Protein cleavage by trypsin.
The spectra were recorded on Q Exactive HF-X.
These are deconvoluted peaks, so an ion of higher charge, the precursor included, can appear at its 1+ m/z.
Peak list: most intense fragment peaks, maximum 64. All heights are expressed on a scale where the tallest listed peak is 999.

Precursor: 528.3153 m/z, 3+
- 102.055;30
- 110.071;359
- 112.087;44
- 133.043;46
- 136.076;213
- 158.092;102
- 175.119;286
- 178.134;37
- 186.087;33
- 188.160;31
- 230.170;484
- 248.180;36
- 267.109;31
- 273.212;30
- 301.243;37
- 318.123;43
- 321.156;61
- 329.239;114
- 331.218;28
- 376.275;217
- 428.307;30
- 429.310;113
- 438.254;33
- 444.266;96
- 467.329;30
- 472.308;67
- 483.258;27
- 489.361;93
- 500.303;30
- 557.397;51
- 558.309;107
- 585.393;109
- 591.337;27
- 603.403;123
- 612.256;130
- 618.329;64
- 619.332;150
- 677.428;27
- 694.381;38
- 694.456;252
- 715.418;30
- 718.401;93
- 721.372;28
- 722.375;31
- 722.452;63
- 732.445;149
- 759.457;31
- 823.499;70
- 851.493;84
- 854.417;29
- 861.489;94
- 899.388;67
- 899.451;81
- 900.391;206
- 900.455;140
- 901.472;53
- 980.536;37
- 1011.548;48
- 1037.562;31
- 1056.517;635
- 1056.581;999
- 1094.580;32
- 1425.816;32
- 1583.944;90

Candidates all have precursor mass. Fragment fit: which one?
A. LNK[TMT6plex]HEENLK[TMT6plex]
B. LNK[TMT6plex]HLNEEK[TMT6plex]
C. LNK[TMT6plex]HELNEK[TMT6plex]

A.

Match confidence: 99%
Peak identities: {"tag ion": 230.17, "Imm-H": 110.07, "a4": 694.46, "y1": 376.28, "y4": 732.45, "y3": 603.40, "b3": 585.39, "y5": 861.49, "y2": 489.36, "b5": 851.49, "a5": 823.50, "b4": 722.45, "a3": 557.40, "b6": 980.54, "b7": 1094.58, "y4-17": 715.42, "Imm-E": 102.06}